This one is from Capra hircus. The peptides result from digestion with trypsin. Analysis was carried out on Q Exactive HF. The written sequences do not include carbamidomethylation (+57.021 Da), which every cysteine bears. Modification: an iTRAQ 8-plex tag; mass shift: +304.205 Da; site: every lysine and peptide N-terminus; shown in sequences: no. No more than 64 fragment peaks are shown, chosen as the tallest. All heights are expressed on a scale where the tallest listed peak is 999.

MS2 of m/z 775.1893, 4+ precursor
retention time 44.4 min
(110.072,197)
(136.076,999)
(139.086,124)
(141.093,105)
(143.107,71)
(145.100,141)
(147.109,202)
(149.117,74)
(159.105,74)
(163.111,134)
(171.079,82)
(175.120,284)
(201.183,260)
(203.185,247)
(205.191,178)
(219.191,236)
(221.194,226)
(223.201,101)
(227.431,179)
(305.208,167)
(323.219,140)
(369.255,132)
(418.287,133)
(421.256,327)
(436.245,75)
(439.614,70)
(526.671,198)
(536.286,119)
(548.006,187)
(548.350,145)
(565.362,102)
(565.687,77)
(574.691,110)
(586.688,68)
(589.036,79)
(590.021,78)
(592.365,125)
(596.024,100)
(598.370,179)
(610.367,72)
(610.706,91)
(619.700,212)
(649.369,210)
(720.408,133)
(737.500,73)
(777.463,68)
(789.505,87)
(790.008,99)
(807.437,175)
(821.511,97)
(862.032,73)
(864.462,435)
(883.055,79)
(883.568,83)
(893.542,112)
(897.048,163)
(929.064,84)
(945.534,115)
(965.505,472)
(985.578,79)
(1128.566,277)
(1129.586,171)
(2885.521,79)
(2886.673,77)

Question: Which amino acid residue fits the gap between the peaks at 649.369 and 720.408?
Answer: The spacing of 71.039 matches alanine (A), whose residue mass is 71.037.

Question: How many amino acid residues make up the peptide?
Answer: 20 residues in total.

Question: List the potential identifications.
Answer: KM(+15.99)KPLDGSALYTGSALDFVR, 99%

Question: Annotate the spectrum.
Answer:
136.08 → Imm-Y
175.12 → y1
369.26 → b1²⁺
421.26 → y3
439.61 → b3³⁺
536.29 → y4
548.01 → b6³⁺
596.02 → b8³⁺
619.70 → b9³⁺
649.37 → y5
720.41 → y6
737.50 → b1
807.44 → y7
821.51 → b6²⁺
864.46 → y8
893.54 → b8²⁺
929.06 → b9²⁺
965.51 → y9
985.58 → b10²⁺
1128.57 → y10